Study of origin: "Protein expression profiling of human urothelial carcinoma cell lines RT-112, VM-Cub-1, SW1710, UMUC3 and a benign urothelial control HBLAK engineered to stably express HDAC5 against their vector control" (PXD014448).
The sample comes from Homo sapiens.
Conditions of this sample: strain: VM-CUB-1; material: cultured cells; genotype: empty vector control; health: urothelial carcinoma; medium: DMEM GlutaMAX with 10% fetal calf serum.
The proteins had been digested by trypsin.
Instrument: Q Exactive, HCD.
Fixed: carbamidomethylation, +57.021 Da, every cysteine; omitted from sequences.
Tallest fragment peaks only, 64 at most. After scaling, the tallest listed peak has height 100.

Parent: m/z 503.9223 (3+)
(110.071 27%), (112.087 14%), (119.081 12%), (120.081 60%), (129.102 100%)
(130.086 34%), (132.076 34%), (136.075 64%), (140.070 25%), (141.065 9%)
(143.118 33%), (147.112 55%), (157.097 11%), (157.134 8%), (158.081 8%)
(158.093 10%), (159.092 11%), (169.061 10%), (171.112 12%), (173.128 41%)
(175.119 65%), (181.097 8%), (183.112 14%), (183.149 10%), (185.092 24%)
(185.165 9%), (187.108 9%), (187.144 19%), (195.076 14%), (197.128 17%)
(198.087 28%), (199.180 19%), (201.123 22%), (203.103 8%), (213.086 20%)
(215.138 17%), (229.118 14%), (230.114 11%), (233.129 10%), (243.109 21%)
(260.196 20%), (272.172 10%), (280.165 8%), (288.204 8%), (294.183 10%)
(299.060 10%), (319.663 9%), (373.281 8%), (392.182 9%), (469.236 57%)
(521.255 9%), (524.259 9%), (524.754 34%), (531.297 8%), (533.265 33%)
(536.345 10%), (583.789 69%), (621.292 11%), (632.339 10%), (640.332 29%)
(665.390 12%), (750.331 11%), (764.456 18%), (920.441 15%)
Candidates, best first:
* ETLTQGLEFCRR | secure, 99%
PTMs: only the fixed ones
Elemental formula: C63H104N20O21S
Precursor error: +3.0 ppm
Share of listed intensity explained: 33%
Bonds covered: 6 of 11
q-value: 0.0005
Source protein: Lanosterol synthase (LSS, P48449)
Residues: 558-569
Measured neutral mass: 1508.745 Da
Order not fixed by the main ion series: E1-T2, G6-E8, F9-R11
Peak identities:
y1 175.119
y4(2+) 319.663
y7(2+) 469.236
y8(2+) 533.265
y9(2+) 583.789
y10(2+) 640.332
y1-NH3 158.093
y4-NH3 621.292
y5-NH3 750.331
y7-NH3 920.441
y8-H2O(2+) 524.259
y8-NH3(2+) 524.754
b2-H2O 213.086
a2 203.103
immonium R-NH3 112.087
immonium F 120.081